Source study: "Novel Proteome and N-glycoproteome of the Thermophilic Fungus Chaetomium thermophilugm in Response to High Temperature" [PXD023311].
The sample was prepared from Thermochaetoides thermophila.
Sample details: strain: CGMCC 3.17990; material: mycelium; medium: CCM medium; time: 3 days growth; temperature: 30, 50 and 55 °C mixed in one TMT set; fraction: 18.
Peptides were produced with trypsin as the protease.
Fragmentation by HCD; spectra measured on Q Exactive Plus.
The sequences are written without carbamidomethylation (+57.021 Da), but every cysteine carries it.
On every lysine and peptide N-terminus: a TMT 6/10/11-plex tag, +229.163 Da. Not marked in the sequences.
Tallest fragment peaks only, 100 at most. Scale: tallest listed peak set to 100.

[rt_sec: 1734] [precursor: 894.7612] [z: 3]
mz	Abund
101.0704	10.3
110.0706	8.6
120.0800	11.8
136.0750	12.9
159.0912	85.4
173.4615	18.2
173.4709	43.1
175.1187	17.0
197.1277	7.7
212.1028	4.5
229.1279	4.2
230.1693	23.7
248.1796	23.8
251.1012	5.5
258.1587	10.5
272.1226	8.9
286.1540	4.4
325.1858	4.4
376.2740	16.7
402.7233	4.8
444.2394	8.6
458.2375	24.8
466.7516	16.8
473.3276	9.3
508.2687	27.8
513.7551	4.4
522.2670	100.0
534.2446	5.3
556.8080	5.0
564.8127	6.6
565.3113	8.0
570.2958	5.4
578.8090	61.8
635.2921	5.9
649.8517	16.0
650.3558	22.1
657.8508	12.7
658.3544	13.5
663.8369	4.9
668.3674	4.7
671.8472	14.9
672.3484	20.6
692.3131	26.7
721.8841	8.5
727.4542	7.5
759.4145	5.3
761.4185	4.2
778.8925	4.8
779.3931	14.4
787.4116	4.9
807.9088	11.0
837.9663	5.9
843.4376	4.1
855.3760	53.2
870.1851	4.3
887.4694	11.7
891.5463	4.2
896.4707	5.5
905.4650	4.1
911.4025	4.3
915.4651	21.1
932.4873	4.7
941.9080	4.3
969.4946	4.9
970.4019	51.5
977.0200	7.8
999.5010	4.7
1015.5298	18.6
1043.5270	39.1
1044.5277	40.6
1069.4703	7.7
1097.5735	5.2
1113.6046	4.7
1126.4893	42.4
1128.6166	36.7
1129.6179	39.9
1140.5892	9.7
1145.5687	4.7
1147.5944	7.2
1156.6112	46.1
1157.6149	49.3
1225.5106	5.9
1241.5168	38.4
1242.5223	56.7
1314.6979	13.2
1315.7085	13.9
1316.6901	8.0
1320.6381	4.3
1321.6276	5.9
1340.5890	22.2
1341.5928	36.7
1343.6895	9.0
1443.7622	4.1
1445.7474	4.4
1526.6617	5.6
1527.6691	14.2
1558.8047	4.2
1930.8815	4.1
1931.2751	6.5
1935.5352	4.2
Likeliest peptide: AHAMFQQLWVDGVDYGTQCAR
Match confidence: 0.99
Calculated monoisotopic mass: 2681.2682 Da | Matched intensity: 66% | Backbone bonds with an ion: 14 of 20 | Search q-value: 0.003 | Protein match: lytic cellulose monooxygenase (C4-dehydrogenating) (CTHT_0022130, G0S408) | Residues: 19-39 | Stretches of unproven order: A1-F5, Q18-A20
Assigned peaks: immonium Q 101.0704; immonium H 110.0706; immonium F 120.0800; immonium Y 136.0750; immonium W 159.0912; y1+ 175.1187; y2-NH3+ 229.1279; tag ion 230.1693; int. WV-CO 258.1587; int. VDG 272.1226; int. WV 286.1540; b6++ 458.2375; b7-NH3++ 513.7551; b7++ 522.2670; y4+ 534.2446; b8-NH3++ 570.2958; b8++ 578.8090; y5+ 635.2921; b9++ 671.8472; b9++ isotope 672.3484; y6+ 692.3131; a5+ 759.4145; b11++ 778.8925; b5+ 787.4116; y7+ 855.3760; a6+ 887.4694; b6+ 915.4651; y8+ 970.4019; a7+ 1015.5298; b7+ 1043.5270; b7+ isotope 1044.5277; y9+ 1069.4703; y10+ 1126.4893; a8+ 1128.6166; a8+ isotope 1129.6179; b8+ 1156.6112; b8+ isotope 1157.6149; y11+ 1241.5168; y11+ isotope 1242.5223; y12+ 1340.5890; y13+ 1526.6617